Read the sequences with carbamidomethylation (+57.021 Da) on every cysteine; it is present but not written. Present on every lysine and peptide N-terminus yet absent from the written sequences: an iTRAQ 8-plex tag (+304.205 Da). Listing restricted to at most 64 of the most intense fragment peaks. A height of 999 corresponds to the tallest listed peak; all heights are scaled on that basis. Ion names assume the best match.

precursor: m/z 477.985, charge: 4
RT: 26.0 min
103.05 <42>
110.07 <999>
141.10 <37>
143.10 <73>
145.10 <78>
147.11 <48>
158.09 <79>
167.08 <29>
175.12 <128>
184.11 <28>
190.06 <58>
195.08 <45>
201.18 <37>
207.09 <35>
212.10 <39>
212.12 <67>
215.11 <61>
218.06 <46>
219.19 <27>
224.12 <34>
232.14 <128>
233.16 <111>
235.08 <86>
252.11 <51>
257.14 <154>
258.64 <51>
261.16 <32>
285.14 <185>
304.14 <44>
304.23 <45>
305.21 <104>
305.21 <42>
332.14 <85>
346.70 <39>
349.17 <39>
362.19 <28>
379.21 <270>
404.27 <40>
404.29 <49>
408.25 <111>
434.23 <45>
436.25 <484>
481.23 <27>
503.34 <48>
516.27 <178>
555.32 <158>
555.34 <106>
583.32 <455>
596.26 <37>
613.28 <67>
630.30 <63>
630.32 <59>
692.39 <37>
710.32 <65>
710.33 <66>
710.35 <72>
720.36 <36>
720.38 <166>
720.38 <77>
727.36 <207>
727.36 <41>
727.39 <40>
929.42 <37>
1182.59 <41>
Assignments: 175.12 (y1), 232.14 (y2), 379.21 (y3), 516.27 (y4), 258.64 (y4^2), 727.36 (y6), 929.42 (y8), 436.25 (b1), 583.32 (b2), 720.38 (b3), 434.23 (b4^2), 1182.59 (b7), 158.09 (y1-17), 215.11 (y2-17), 362.19 (y3-17), 613.28 (y5-17), 710.33 (y6-17), 408.25 (a1), 555.32 (a2), 692.39 (a3), 224.12 (int. NH-28), 252.11 (int. NH), 257.14 (int. FH-28), 285.14 (int. FH), 110.07 (immonium H), 305.21 (whole tag)
Interpretation: MFHFISDPNHFGR
Confidence: 0.99
Molecular formula: C81[13C]7H125N24[15N]O21S | Calculated mass: 1907.9408 Da | Share of listed intensity explained: 64% | Bonds covered: 10 of 12

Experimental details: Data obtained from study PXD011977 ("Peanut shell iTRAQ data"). Organism of origin: Arachis hypogaea. Sample conditions: run type: fraction series; material: shell; extract: high-pH reversed-phase peptide fraction; itraq channels: mixed treatment conditions. enzyme=trypsin. The peptides were measured on TripleTOF 5600.